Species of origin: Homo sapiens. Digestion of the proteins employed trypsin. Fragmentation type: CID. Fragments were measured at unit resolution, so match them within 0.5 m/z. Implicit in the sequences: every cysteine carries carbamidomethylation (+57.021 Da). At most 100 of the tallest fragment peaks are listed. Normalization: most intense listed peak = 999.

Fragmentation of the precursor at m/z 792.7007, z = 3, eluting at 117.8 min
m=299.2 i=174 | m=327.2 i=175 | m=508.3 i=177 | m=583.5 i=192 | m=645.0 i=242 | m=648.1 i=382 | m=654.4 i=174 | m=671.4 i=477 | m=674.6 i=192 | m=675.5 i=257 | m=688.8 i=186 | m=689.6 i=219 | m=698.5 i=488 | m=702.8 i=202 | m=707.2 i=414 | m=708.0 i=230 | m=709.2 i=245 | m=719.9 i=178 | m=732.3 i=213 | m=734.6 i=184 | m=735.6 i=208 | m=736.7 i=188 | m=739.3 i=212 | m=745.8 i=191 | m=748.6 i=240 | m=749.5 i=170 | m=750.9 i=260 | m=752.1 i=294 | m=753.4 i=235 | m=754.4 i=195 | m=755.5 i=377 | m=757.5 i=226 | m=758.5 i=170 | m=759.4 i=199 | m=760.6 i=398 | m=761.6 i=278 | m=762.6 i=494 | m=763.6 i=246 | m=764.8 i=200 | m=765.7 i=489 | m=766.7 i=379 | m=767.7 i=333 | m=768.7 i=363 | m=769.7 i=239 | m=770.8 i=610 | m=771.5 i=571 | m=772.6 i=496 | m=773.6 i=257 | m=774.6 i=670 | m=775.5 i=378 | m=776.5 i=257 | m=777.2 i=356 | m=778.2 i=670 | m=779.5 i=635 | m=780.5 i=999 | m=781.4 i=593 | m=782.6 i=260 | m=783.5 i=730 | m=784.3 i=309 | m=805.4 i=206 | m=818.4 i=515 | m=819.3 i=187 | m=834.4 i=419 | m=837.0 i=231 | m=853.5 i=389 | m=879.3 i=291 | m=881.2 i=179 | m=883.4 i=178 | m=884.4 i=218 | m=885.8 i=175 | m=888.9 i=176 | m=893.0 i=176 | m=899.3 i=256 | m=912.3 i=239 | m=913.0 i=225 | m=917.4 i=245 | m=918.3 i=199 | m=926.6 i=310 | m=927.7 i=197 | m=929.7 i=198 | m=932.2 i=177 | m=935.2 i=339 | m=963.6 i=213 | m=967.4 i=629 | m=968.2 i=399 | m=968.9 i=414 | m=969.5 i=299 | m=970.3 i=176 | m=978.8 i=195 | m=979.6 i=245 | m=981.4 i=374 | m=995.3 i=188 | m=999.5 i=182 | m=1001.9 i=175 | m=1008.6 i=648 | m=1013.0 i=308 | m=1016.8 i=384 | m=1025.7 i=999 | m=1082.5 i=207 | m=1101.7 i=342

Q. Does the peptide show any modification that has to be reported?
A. Yes, report oxidation on M13 and oxidation on M15.

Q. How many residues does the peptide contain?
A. It has 17 residues.

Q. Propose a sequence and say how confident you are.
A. YYILRPEVMETYM(ox)YM(ox)WR (99%)

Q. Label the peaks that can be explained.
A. 299.2: a2+, 327.2: b2+, 508.3: y3+, 583.5: b9++, 648.1: b10++, 671.4: y4+, 698.5: b11++, 818.4: y5+, 819.3: y5+ isotope, 834.4: y12++, 853.5: b13++, 912.3: y13++, 935.2: b14++, 968.9: y14++, 981.4: y6+, 1008.6: b15++, 1025.7: y15++, 1082.5: y7+, 1101.7: b16++

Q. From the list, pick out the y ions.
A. y3, y4, y5, y6, y7, y12, y13, y14 and y15.

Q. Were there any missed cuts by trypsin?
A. There are none.